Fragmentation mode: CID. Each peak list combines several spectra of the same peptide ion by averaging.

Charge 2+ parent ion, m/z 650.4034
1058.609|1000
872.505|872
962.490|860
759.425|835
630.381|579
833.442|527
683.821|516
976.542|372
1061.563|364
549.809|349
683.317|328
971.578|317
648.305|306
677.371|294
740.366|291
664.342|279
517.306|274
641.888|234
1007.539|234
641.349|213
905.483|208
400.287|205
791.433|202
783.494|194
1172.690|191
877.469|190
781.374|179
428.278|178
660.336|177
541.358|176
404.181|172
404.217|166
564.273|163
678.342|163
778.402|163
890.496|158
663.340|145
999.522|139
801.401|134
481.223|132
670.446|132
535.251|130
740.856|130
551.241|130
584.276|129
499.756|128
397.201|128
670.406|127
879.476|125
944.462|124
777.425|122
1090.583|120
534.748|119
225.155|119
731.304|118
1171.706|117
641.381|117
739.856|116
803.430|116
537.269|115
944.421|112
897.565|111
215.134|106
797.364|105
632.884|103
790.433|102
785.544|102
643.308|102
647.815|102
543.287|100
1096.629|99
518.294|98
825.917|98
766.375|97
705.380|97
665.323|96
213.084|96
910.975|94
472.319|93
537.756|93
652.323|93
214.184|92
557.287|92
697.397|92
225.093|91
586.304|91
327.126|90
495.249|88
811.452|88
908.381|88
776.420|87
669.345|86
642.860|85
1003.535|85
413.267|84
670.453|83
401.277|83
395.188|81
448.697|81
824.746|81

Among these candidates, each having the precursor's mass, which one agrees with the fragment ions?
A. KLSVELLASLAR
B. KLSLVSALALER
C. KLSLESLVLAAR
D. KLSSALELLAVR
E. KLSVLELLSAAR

E fits best. The counts of b and y ions that match are 9 for A, 5 for B, 3 for C, 3 for D and 12 for E.

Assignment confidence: 99%
Fragment matches: 214.184 a2+, 225.155 b2-NH3+, 400.287 a4+, 404.217 y4+, 413.267 int. LSVL, 428.278 b4+, 517.306 y5+, 541.358 b5+, 630.381 y6+, 641.381 precursor-H2O++, 641.888 precursor-NH3++, 670.406 b6+, 759.425 y7+, 783.494 b7+, 872.505 y8+, 971.578 y9+, 1058.609 y10+, 1171.706 y11+